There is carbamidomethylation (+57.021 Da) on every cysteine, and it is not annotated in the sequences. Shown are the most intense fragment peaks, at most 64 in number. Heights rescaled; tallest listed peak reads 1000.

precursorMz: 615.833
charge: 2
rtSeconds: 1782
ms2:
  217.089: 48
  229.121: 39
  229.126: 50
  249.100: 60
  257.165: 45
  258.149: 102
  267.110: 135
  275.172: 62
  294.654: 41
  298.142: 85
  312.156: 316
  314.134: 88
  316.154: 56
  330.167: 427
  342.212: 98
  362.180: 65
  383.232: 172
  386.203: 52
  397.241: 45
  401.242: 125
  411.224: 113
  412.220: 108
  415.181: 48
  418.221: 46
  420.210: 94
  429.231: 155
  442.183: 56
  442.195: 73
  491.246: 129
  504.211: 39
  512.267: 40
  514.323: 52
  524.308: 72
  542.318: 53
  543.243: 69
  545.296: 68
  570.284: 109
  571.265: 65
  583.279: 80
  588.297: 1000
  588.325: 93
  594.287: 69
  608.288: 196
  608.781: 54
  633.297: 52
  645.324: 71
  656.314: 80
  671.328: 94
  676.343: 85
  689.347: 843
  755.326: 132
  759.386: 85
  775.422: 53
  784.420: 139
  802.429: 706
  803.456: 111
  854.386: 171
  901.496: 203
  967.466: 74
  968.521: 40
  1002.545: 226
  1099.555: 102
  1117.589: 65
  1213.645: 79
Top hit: IDTVLTPSEQK (prob. 0.99)
Modifications: none
Formula: C53H91N13O20
Neutral mass: 1229.651 Da
Order taken from the database: S8-E9, Q10-K11
Annotation:
229.121	b2
258.149	y2-NH3
275.172	y2
294.654	y5(2+)
312.156	b3-H2O
314.134	internal PSE
330.167	b3
386.203	y3-H2O
401.242	a4
411.224	b4-H2O
415.181	internal TPSE
429.231	b4
442.195	internal PSEQ
491.246	y4
514.323	a5
524.308	b5-H2O
542.318	b5
570.284	y5-H2O
571.265	y5-NH3
588.297	y5
671.328	y6-H2O
689.347	y6
784.420	y7-H2O
802.429	y7
901.496	y8
1002.545	y9
1099.555	y10-H2O
1117.589	y10

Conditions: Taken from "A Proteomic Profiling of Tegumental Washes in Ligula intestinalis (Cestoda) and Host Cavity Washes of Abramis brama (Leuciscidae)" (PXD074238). Recorded for this sample: extract: PBS wash with protease inhibitors. Enzyme: trypsin. Instrument | timsTOF Pro.